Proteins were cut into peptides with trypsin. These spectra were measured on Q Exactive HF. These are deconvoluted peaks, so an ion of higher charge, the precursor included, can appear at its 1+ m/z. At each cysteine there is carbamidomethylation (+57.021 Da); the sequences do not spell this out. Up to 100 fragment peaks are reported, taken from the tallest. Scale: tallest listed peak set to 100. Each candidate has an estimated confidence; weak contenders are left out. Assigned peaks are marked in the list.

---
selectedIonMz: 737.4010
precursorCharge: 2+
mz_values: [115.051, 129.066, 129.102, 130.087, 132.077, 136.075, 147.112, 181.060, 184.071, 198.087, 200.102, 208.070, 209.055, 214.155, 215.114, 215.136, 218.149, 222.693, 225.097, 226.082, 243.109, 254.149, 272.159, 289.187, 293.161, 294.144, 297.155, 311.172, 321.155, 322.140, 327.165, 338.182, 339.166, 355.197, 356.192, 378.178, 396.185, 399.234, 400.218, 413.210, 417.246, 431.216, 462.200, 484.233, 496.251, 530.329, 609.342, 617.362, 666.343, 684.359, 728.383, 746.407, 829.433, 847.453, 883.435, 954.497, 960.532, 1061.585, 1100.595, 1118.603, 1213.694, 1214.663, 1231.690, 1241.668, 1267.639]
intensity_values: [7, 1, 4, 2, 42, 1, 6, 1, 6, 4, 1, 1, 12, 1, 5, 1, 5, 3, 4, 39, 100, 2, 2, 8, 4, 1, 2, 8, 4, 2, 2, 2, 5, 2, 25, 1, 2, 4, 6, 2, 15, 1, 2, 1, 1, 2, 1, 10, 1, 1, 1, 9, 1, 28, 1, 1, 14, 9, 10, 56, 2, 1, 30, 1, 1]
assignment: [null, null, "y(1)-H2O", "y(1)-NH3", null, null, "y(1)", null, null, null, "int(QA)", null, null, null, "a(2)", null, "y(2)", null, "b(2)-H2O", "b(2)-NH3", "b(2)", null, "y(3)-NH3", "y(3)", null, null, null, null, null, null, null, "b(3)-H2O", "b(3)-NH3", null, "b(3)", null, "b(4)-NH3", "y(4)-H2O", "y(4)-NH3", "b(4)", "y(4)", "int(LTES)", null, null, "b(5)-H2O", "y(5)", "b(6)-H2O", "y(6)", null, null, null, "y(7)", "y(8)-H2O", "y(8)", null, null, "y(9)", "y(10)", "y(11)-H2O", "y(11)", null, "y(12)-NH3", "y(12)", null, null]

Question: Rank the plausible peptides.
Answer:
- NQIGTLTESIQAAK [99%]

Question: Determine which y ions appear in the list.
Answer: y1, y2, y3, y4, y5, y6, y7, y8, y9, y10, y11 and y12.

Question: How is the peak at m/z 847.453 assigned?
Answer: The annotation at m/z 847.453 is y(8), which stands for the last 8 residues (TESIQAAK), charge 1+.

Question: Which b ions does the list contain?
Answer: b2, b3 and b4.